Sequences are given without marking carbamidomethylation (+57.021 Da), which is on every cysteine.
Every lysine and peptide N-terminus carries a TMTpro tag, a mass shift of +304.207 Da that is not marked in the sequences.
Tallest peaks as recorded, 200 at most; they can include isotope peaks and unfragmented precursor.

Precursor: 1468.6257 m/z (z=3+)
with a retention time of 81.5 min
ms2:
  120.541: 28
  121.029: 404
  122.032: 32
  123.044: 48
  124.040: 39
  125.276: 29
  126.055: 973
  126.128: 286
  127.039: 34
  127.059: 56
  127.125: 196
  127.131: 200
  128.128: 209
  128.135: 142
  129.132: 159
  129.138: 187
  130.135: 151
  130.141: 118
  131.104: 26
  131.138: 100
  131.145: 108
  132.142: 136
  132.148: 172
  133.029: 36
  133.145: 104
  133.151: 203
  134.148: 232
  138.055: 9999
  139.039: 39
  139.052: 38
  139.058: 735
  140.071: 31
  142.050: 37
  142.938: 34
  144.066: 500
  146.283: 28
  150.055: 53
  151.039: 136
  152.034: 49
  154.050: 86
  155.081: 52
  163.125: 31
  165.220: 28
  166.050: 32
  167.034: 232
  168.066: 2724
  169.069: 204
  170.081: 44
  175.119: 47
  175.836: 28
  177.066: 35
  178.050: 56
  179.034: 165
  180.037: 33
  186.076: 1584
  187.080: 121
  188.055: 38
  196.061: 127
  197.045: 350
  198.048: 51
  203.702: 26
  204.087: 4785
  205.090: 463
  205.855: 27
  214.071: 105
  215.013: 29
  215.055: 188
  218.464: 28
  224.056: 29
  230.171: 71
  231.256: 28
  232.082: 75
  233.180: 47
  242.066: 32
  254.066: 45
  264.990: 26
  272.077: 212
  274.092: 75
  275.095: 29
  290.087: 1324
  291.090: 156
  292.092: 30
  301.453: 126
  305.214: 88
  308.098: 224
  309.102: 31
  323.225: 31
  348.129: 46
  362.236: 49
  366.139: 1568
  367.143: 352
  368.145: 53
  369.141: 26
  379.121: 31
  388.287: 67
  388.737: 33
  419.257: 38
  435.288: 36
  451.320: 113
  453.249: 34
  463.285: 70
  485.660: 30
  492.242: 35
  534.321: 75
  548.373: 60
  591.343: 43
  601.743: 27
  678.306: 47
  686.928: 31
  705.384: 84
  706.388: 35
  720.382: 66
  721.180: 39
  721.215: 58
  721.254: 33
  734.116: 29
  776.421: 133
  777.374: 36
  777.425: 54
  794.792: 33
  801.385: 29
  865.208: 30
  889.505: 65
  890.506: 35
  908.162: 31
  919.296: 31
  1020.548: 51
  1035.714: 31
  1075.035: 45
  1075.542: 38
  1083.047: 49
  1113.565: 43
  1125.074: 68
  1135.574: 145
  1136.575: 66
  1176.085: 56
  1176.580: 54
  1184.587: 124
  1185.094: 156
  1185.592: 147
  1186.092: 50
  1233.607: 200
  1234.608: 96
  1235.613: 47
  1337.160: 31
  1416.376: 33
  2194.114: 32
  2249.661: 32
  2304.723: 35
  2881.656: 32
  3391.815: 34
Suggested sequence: no peptide assigned

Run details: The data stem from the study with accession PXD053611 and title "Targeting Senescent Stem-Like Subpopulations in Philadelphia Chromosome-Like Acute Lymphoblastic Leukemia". The sample analysed here came from Mus musculus. Recorded for this sample: run type: fraction series; material: leukemia cells from xenograft; health: CRLF2-rearranged Ph-like B-cell acute lymphoblastic leukemia; treatment: ruxolitinib in vivo; extract: TiO2 phosphopeptide enrichment; mixed channels: ruxolitinib 0, 3, 7, 28, 56 days in two xenograft models; fraction: 16. Enzyme: trypsin. Fragmentation was carried out by HCD, with Q Exactive HF as the instrument.